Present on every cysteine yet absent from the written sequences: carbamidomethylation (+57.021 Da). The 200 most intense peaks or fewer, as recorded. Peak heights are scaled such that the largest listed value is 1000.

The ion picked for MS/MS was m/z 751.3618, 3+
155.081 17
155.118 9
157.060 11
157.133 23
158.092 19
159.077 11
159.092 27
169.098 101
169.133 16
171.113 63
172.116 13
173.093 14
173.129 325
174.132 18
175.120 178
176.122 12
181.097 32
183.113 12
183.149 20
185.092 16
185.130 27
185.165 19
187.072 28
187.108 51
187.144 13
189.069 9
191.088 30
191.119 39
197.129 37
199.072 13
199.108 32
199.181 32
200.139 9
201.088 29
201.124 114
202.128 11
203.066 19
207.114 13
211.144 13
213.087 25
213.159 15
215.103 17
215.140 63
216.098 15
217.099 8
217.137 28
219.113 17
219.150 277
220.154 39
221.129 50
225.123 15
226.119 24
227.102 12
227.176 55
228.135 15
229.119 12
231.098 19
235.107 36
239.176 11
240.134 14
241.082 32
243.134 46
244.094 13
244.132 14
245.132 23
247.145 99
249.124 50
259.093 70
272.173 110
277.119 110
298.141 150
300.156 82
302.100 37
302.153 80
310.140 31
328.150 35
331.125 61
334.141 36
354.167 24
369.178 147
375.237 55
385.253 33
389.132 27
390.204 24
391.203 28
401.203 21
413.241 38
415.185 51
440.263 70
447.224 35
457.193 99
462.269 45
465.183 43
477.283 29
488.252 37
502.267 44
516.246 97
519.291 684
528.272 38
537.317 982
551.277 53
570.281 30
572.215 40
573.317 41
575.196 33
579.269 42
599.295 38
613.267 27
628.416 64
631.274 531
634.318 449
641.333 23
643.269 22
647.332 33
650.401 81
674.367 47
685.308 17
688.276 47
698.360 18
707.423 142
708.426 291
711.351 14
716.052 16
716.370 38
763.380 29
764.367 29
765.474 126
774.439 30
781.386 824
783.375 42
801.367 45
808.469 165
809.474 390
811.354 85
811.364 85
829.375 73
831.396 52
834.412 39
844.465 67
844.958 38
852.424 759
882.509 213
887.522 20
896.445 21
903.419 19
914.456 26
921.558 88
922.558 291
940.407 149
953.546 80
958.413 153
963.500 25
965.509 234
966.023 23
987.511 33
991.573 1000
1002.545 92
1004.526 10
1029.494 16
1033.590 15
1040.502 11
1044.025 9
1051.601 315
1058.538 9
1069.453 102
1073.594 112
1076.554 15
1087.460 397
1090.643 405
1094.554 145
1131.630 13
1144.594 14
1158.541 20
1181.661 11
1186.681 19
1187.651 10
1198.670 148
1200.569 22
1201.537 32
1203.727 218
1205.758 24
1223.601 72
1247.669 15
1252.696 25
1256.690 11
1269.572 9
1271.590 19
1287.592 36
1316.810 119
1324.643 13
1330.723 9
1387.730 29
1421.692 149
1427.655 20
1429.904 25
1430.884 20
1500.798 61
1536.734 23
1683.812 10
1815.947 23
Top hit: TVPAEAFDPTEELAFDGSSIR
Reliability: 0.99
Mods: none
Monoisotopic mass: 2251.0645 Da
Bonds covered: 14 of 20
Species: Streptomyces rimosus
Measured neutral mass: 2251.064 Da
Peaks accounted for:
- y7, 781.386
- y8, 852.424
- y5, 519.291
- int PAEAFD, 631.274
- y6, 634.318
- a2, 173.129
- y9, 965.509
- y1, 175.120
- int PAE, 298.141
- y13, 1421.692
- int PAEA, 369.178
- y10, 1094.554
- b2, 201.124
- int PTEE, 457.193
- int PAEAF, 516.246
- y11, 1223.601
- y3, 375.237
- b8, 831.396
- y4, 462.269
- y5-NH3, 502.267
- y8-H2O, 834.412
- b7, 716.370
- int AFD, 334.141
- int LAFD, 447.224
- int PTE, 328.150
- int PTE-H2O, 310.140
- int PTEEL, 570.281
- y7-NH3, 764.367
- y7-H2O, 763.380
- y14, 1536.734
- b11, 1158.541
- y1-NH3, 158.092
- b7-H2O, 698.360
- a2 13C, 174.132
- b10, 1029.494
- y13++, 711.351
- y12, 1324.643
- b2-H2O, 183.113
- y1 13C, 176.122
- b2 13C, 202.128
- b12-H2O, 1269.572

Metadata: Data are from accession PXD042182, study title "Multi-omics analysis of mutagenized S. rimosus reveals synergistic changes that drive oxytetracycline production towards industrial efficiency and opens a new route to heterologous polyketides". The sample material stems from Streptomyces rimosus subsp. rimosus. Recorded for this sample: material: cells. Proteins were proteolysed with trypsin. The experiment used Q Exactive HF as its mass spectrometer. The peak lists were processed by MaxQuant, which moves fragments of known charge to their 1+ m/z.